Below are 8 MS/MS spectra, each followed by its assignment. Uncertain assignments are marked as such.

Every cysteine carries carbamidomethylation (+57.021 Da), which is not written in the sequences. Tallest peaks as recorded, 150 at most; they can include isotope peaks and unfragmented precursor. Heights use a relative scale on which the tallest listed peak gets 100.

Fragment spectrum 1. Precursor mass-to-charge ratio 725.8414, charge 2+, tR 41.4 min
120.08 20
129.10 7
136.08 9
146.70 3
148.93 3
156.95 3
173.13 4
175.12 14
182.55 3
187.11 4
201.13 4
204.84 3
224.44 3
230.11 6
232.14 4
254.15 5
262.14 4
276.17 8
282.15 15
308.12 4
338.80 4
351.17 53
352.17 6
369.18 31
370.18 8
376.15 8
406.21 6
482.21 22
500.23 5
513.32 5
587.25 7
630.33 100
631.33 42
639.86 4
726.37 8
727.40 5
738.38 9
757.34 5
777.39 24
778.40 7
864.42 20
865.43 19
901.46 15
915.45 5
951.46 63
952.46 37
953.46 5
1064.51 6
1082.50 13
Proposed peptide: [Gln->pyro-Glu]-QAVSMSSFPQETR
Confidence: 99%
Mods: cyclisation to pyroglutamate on the N-terminus | Theoretical neutral mass: 1449.6558 Da | Error: +8.6 ppm | From protein: piRNA biogenesis protein EXD1 (EXD1, Q8NHP7) | Taxon: Homo sapiens
Fragment ions: immonium F at 120.08, y1 at 175.12, int. VS at 187.11, a3 at 254.15, y2 at 276.17, b3 at 282.15, b4-H2O at 351.17, b4-H2O iso1 at 352.17, b4 at 369.18, b4 iso1 at 370.18, b5-H2O at 482.21, b5 at 500.23, b6 at 587.25, y5 at 630.33, y5 iso1 at 631.33, y6 at 777.39, y6 iso1 at 778.40, y7 at 864.42, y7 iso1 at 865.43, y8 at 951.46, y8 iso1 at 952.46, y8 iso2 at 953.46, y9 at 1082.50

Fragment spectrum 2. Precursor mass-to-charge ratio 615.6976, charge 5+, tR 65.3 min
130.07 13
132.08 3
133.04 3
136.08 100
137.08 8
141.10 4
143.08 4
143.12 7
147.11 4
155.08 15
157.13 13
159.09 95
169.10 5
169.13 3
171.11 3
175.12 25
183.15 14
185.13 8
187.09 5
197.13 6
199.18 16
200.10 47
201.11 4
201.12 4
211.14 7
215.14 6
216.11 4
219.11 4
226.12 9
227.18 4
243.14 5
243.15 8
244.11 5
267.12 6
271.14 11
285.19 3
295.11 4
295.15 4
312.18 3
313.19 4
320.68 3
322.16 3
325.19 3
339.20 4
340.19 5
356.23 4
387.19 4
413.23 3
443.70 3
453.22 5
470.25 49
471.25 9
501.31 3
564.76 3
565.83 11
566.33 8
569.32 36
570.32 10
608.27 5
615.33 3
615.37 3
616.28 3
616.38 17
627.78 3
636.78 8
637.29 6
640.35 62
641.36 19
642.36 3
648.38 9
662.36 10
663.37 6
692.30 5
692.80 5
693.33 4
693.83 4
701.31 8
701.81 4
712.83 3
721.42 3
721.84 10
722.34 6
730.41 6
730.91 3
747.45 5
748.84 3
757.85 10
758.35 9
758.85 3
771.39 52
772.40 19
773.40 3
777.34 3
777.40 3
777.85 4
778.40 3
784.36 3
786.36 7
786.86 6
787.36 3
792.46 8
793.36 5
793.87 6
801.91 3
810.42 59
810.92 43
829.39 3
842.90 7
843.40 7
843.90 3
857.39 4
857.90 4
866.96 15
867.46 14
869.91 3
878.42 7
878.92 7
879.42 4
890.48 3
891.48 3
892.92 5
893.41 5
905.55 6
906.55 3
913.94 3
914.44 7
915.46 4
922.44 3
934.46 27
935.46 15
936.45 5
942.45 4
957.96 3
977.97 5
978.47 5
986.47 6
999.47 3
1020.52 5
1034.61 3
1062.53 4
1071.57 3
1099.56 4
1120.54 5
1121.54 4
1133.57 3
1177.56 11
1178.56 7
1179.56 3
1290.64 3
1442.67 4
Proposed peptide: AGAALEGPGPHSDHTLGTDLGWYMAVGTHR
Confidence: 90%
Mods: none | Theoretical neutral mass: 3073.4465 Da | Error: +1.7 ppm | From protein: Apical endosomal glycoprotein (MAMDC4, Q6UXC1) | Taxon: Homo sapiens
Fragment ions: immonium Y at 136.08, immonium Y iso1 at 137.08, int. AA at 143.08, int. LG-CO at 143.12, int. GP at 155.08, int. AL-CO at 157.13, immonium W at 159.09, int. LG at 171.11, y1 at 175.12, int. AL at 185.13, int. TL-H2O at 197.13, b3 at 200.10, b3 iso1 at 201.11, int. TL at 215.14, int. GW-CO at 216.11, int. LE at 243.14, a4 at 243.15, int. GW at 244.11, int. YM-CO at 267.12, b4 at 271.14, int. YM at 295.11, y2-NH3 at 295.15, y2 at 312.18, int. GAAL at 313.19, y6++ at 320.68, int. LGTD at 387.19, y3 at 413.23, y4-NH3 at 453.22, y4 at 470.25, y4 iso1 at 471.25, y5 at 569.32, y5 iso1 at 570.32, y6 at 640.35, y6 iso1 at 641.36, y6 iso2 at 642.36, y7 at 771.39, y7 iso1 at 772.40, y7 iso2 at 773.40, b19++ at 892.92, b19++ iso1 at 893.41, y8 at 934.46, y8 iso1 at 935.46, y17++ at 957.96, b21++ at 977.97, b21++ iso1 at 978.47, y9 at 1120.54, y9 iso1 at 1121.54, y10 at 1177.56, y10 iso1 at 1178.56, y10 iso2 at 1179.56, y11 at 1290.64

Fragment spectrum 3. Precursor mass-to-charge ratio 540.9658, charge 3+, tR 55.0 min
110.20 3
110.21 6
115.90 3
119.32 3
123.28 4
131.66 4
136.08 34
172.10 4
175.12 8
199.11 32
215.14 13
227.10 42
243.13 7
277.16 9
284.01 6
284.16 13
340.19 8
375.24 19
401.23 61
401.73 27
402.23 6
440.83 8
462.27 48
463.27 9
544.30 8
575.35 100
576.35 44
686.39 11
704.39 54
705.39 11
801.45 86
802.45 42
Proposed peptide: LESTLYLPELSLSR
Confidence: 99%
Mods: none | Theoretical neutral mass: 1619.8770 Da | Error: -0.9 ppm | From protein: Transmembrane gamma-carboxyglutamic acid protein 3 (PRRG3, Q9BZD7) | Taxon: Homo sapiens
Fragment ions: immonium Y at 136.08, y1 at 175.12, int. PE-CO at 199.11, a2 at 215.14, int. PE at 227.10, b2 at 243.13, int. LY at 277.16, int. LPE at 340.19, y3 at 375.24, y7++ at 401.23, y7++ iso1 at 401.73, y7++ iso2 at 402.23, y4 at 462.27, y4 iso1 at 463.27, b5 at 544.30, y5 at 575.35, y6-H2O at 686.39, y6 at 704.39, y6 iso1 at 705.39, y7 at 801.45, y7 iso1 at 802.45

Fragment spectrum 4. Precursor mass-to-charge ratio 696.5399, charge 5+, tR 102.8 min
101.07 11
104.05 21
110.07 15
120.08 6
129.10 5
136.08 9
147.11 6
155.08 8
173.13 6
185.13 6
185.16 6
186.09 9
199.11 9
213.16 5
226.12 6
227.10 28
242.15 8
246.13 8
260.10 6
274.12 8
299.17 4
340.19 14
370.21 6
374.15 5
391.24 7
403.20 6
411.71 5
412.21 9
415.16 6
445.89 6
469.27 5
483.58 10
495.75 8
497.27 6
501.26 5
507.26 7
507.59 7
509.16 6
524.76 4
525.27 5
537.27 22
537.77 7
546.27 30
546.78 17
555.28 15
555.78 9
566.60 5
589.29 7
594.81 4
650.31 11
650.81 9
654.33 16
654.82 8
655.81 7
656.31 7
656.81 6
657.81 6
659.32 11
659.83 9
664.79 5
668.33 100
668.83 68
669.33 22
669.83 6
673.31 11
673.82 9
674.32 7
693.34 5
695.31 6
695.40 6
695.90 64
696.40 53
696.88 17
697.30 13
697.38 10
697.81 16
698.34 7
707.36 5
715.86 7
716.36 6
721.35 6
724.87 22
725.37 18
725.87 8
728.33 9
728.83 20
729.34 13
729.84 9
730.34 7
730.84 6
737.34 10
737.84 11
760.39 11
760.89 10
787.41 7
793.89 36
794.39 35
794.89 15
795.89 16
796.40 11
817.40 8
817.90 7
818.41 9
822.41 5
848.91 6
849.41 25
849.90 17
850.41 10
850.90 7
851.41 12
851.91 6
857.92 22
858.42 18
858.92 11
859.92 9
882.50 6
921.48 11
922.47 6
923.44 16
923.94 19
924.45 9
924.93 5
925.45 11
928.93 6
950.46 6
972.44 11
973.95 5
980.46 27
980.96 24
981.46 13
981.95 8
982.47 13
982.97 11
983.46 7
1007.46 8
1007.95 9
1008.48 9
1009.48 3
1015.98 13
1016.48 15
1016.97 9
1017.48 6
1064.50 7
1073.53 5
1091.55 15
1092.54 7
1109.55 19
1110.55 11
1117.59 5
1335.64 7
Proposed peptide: PGASAISHTVSTPELANMQLQGSHNYSTAHMLK
Confidence: 99%
Mods: none | Theoretical neutral mass: 3477.6769 Da | Error: -4.0 ppm | From protein: Tyrosine-protein phosphatase non-receptor type 14 (PTPN14, Q15678) | Taxon: Homo sapiens
Fragment ions: immonium Q at 101.07, immonium M at 104.05, immonium H at 110.07, y1-H2O at 129.10, immonium Y at 136.08, y1 at 147.11, b2 at 155.08, int. AI at 185.13, int. AN at 186.09, int. TP at 199.11, b3 at 226.12, int. PE at 227.10, int. QL at 242.15, int. MQ at 260.10, int. LAN at 299.17, int. PEL at 340.19, int. QLQ at 370.21, int. NMQ at 374.15, y3 at 391.24, b9++ at 411.71, b11-H2O++ at 495.75, b6 at 497.27, int. PELAN at 525.27, b12-H2O++ at 546.27, b12-H2O++ iso1 at 546.78, b12++ at 555.28, b12++ iso1 at 555.78, b13-H2O++ at 594.81, int. PELANM at 656.31, b14-H2O++ at 659.32, b14-H2O++ iso1 at 659.83, y12-NH3++ at 664.79, b14++ at 668.33, b14++ iso1 at 668.83, b14++ iso2 at 669.33, b14++ iso3 at 669.83, y12++ at 673.31, y12++ iso1 at 673.82, y12++ iso2 at 674.32, b15-H2O++ at 715.86, b15-H2O++ iso1 at 716.36, b8 at 721.35, b15++ at 724.87, b15++ iso1 at 725.37, b15++ iso2 at 725.87, y13-H2O++ at 728.33, y13-NH3++ at 728.83, y13-NH3++ iso1 at 729.34, y13-NH3++ iso2 at 729.84, y13-NH3++ iso3 at 730.34, y13++ at 737.34, y13++ iso1 at 737.84, b16++ at 760.39, b16++ iso1 at 760.89, y7 at 787.41, y14++ at 793.89, y14++ iso1 at 794.39, y14++ iso2 at 794.89, b17++ at 817.40, b17++ iso1 at 817.90, b9 at 822.41, y15-H2O++ at 848.91, y15-NH3++ at 849.41, y15-NH3++ iso1 at 849.90, y15-NH3++ iso2 at 850.41, y15++ at 857.92, y15++ iso1 at 858.42, y15++ iso2 at 858.92, b10 at 921.48, y16++ at 923.44, y16++ iso1 at 923.94, y16++ iso2 at 924.45, y8 at 950.46, y17++ at 980.46, y17++ iso1 at 980.96, y17++ iso2 at 981.46, y18-NH3++ at 1007.46, y18-NH3++ iso1 at 1007.95, y18++ at 1015.98, y18++ iso1 at 1016.48, y18++ iso2 at 1016.97, y18++ iso3 at 1017.48, y9 at 1064.50, b12-H2O at 1091.55, b12-H2O iso1 at 1092.54, b12 at 1109.55, b12 iso1 at 1110.55, b14 at 1335.64

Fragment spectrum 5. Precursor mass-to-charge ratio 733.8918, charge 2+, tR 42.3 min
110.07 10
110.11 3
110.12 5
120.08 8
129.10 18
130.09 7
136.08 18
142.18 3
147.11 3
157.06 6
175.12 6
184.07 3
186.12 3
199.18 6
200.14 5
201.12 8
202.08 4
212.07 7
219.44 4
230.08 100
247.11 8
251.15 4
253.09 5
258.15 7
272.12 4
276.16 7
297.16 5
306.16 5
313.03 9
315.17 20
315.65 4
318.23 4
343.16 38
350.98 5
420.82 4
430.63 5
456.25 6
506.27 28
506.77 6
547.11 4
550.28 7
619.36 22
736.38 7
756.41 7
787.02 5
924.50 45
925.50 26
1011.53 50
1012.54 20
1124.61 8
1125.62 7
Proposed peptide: NN[Deamidated]LLSPAHIMVEK
Confidence: 65%
Alternative assignments: N[Deamidated]NLLSPAHIMVEK (confidence 30%)
Same sequence; the site is what is uncertain.
From protein: RCC1 and BTB domain-containing protein 1 (RCBTB1, Q8NDN9) | Taxon: Homo sapiens
Fragment ions (top candidate): immonium H at 110.07, y1-H2O at 129.10, y1-NH3 at 130.09, y1 at 147.11, int. LS at 201.12, a2 at 202.08, b2-H2O at 212.07, b2 at 230.08, int. HI at 251.15, y2-H2O at 258.15, y2 at 276.16, int. PAH at 306.16, a3 at 315.17, b3 at 343.16, b4 at 456.25, y4 at 506.27, int. PAHIM at 550.28, y5 at 619.36, y6 at 756.41, y8 at 924.50, y8 iso1 at 925.50, y9 at 1011.53, y9 iso1 at 1012.54, y10 at 1124.61

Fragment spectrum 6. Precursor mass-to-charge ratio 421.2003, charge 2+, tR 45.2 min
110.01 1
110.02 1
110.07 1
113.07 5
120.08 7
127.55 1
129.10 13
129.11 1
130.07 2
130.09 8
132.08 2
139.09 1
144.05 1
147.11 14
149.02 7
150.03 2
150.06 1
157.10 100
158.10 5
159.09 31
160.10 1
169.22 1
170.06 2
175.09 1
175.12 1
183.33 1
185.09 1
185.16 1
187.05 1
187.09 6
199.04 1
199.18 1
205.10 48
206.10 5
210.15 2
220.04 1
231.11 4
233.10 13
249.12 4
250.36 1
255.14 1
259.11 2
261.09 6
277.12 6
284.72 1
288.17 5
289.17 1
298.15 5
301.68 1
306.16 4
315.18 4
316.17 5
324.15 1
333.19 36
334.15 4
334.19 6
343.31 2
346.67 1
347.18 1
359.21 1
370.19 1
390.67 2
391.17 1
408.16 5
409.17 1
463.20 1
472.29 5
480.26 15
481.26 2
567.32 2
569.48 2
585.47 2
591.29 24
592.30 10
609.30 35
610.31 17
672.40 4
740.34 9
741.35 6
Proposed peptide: TMEFWK
Confidence: 99%
Mods: none | Theoretical neutral mass: 840.3840 Da | Error: +2.4 ppm | From protein: Transmembrane gamma-carboxyglutamic acid protein 3 (PRRG3, Q9BZD7) | Taxon: Homo sapiens
Fragment ions: immonium F at 120.08, y1-H2O at 129.10, y1-NH3 at 130.09, y1 at 147.11, immonium W at 159.09, immonium W iso1 at 160.10, a2 at 205.10, a2 iso1 at 206.10, b2 at 233.10, int. EF-CO at 249.12, int. EF-H2O at 259.11, int. ME at 261.09, int. EF at 277.12, int. FW-CO at 306.16, y2-H2O at 315.18, y2-NH3 at 316.17, y2 at 333.19, int. FW at 334.15, y2 iso1 at 334.19, int. MEF at 408.16, int. EFW at 463.20, y3 at 480.26, y3 iso1 at 481.26, y4-H2O at 591.29, y4-H2O iso1 at 592.30, y4 at 609.30, y4 iso1 at 610.31, y5 at 740.34, y5 iso1 at 741.35

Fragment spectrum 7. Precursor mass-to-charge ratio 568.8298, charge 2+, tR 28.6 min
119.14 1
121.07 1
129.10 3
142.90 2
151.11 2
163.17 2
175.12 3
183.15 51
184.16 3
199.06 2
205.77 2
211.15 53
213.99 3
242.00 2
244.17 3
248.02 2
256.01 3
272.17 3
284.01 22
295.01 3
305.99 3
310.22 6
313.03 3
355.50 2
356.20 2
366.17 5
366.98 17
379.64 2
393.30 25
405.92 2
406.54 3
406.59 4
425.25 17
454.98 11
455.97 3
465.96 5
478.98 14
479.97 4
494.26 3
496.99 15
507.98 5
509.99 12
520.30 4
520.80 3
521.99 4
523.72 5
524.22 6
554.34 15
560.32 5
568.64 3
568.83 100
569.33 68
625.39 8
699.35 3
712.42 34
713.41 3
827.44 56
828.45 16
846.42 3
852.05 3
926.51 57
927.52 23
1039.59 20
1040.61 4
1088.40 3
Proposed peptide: PLVDSAGPRPK
Confidence: 99%
Mods: none | Theoretical neutral mass: 1135.6350 Da | Error: +8.9 ppm | From protein: Tastin (TROAP, Q12815) | Taxon: Homo sapiens
Fragment ions: y1-H2O at 129.10, a2 at 183.15, a2 iso1 at 184.16, b2 at 211.15, y2 at 244.17, b3 at 310.22, b4 at 425.25, b5-H2O at 494.26, y10++ at 520.30, y10++ iso1 at 520.80, y5 at 554.34, precursor-NH3++ at 560.32, precursor++ at 568.83, precursor++ iso1 at 569.33, y6 at 625.39, y7 at 712.42, y7 iso1 at 713.41, y8 at 827.44, y8 iso1 at 828.45, y9 at 926.51, y9 iso1 at 927.52, y10 at 1039.59

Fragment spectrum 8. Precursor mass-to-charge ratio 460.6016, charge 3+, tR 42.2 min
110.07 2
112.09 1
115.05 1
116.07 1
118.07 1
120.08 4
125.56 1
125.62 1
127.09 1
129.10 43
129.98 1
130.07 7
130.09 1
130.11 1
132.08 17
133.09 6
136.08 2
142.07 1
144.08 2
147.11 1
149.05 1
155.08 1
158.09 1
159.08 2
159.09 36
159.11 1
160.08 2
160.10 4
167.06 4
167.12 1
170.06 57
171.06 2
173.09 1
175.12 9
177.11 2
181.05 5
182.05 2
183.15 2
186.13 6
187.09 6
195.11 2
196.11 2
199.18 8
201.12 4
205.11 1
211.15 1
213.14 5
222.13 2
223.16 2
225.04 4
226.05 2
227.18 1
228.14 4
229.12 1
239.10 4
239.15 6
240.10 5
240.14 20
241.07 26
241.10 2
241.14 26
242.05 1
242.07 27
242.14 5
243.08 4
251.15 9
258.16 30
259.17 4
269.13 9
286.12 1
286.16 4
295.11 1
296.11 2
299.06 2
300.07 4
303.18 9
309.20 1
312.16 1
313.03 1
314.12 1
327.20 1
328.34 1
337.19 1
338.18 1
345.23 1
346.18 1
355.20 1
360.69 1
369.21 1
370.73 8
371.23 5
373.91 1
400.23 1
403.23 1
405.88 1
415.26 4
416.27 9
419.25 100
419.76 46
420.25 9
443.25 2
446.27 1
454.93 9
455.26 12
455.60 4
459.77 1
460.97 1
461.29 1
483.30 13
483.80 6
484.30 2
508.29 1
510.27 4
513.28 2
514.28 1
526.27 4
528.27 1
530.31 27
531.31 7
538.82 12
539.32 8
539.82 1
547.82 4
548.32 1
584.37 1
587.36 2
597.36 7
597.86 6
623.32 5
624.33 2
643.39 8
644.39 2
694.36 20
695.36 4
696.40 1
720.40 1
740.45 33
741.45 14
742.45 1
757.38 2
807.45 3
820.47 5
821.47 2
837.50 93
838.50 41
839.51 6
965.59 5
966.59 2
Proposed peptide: WVQ[Deamidated]KPPLNIQR
Confidence: 99%
Mods: deamidation on Q3 | Theoretical neutral mass: 1378.7721 Da | Error: +7.9 ppm | From protein: Tastin (TROAP, Q12815) | Taxon: Homo sapiens
Fragment ions: immonium R-NH3 at 112.09, y1-NH3 at 158.09, immonium W at 159.09, immonium W iso1 at 160.10, int. PP-CO at 167.12, y1 at 175.12, int. PL-CO at 183.15, int. PP at 195.11, int. VQ[Deamidated]-CO at 201.12, int. PL at 211.15, int. LN at 228.14, int. VQ[Deamidated] at 229.12, a2 at 258.16, a2 iso1 at 259.17, b2 at 286.16, y2 at 303.18, b5-NH3++ at 312.16, int. Q[Deamidated]KP at 355.20, b6-NH3++ at 360.69, b6++ at 369.21, y6++ at 370.73, y6++ iso1 at 371.23, y3 at 416.27, y7++ at 419.25, y7++ iso1 at 419.76, y7++ iso2 at 420.25, precursor-NH3+++ at 454.93, precursor-NH3+++ iso1 at 455.26, precursor-NH3+++ iso2 at 455.60, y8++ at 483.30, y8++ iso1 at 483.80, y8++ iso2 at 484.30, y4-NH3 at 513.28, b4-NH3 at 526.27, y4 at 530.31, y4 iso1 at 531.31, y9++ at 547.82, y9++ iso1 at 548.32, y10++ at 597.36, y10++ iso1 at 597.86, b5-NH3 at 623.32, b5-NH3 iso1 at 624.33, y5 at 643.39, y6 at 740.45, y6 iso1 at 741.45, y6 iso2 at 742.45, y7-NH3 at 820.47, y7 at 837.50, y7 iso1 at 838.50, y7 iso2 at 839.51, y8 at 965.59, y8 iso1 at 966.59

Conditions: Sample source (organism): Homo sapiens. The proteins underwent trypsin digestion. Which fragmentation method? HCD.